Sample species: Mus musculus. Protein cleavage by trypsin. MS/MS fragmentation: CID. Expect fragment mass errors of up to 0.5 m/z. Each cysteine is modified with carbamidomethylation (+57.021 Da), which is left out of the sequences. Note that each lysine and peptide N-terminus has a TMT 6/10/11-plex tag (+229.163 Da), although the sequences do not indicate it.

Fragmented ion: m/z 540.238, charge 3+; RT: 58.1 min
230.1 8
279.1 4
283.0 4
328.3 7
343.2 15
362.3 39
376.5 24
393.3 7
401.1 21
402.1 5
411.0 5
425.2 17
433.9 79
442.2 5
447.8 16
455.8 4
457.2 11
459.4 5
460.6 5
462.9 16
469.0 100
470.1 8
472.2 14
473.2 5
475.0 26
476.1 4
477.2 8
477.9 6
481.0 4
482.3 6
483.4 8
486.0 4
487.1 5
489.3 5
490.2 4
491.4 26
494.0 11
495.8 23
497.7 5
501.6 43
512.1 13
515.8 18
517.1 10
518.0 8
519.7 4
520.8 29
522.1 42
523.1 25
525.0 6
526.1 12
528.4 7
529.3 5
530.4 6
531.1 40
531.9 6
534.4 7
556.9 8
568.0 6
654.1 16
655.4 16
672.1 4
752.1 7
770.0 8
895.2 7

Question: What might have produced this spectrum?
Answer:
- LEIS[Phospho]PDSS[Phospho]PER: 95%
- LEIS[Phospho]PDS[Phospho]SPER: 5%

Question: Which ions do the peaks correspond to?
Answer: 279.1 is y5-H3PO4 2+ | 343.2 is b1 | 401.1 is y3 | 402.1 is y3 13C | 425.2 is b5 2+ or y7-H2O 2+ | 433.9 is y7 2+ or b6-H3PO4 2+ | 469.0 is y8-H3PO4 2+ | 472.2 is b2 | 473.2 is b2 13C | 477.2 is b7-H3PO4 2+ | 526.1 is b7 2+ | 655.4 is y5

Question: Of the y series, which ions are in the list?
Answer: y3 and y5.

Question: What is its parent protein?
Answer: Plakophilin-2 (Pkp2, Q9CQ73), residues 148 to 158.

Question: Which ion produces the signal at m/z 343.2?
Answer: m/z 343.2 is labelled b1, which refers to the first residue (L), charge 1+.

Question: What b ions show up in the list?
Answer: b1, b2 and b7.